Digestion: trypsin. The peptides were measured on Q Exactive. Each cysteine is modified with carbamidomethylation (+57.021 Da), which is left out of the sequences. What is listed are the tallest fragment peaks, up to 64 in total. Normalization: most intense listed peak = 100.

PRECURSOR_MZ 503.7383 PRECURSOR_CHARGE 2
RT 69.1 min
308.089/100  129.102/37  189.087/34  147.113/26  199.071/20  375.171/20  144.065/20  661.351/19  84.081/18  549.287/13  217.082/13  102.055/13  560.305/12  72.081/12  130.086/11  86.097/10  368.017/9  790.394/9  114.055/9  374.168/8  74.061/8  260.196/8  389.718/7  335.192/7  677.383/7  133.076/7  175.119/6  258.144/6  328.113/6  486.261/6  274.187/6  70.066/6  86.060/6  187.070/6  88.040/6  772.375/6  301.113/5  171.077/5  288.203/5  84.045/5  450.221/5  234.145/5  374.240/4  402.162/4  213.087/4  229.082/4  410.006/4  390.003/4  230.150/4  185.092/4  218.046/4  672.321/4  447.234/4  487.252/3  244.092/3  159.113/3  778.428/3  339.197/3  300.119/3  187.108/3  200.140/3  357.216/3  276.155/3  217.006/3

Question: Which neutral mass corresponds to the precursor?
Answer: 1005.462 Da, obtained as 2 × (m/z − 1.00728).

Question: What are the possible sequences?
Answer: DTETGENIK (confidence 99%)

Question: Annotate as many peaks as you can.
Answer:
mz,ion
74.061,imm T
84.045,imm E-H2O
84.081,imm K-NH3
86.097,imm L/I
88.040,a1
102.055,imm E
129.102,y1-H2O
130.086,y1-NH3
147.113,y1
189.087,a2
199.071,b2-H2O
217.082,b2
260.196,y2
301.113,internal-GEN
328.113,b3-H2O
357.216,y3-NH3
374.240,y3
402.162,internal-TGEN
486.261,y4-NH3
560.305,y5
661.351,y6
790.394,y7